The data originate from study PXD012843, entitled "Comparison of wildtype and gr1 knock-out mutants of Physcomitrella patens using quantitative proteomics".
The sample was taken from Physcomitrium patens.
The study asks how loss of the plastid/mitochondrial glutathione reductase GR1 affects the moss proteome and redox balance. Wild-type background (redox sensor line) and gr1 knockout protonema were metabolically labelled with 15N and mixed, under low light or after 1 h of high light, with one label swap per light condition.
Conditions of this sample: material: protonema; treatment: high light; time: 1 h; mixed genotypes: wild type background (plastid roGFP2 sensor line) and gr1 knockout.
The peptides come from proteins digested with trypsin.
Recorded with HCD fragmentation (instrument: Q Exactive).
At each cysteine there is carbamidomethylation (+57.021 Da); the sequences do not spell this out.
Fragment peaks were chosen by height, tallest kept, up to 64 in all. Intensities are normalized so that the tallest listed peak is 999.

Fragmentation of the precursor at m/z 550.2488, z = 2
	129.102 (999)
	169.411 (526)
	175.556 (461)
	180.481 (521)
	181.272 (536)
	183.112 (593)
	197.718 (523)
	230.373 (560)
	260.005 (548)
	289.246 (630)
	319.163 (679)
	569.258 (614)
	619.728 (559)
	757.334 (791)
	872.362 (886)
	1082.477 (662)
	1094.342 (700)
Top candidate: LNDSTSYDGK (0.90)
Formula: C45H70N12O20
Mass error: +0.1 ppm
Precursor neutral mass: 1098.483 Da
Annotated peaks: {"129.102": "y1-H2O", "319.163": "y3", "569.258": "y5", "757.334": "y7", "872.362": "y8"}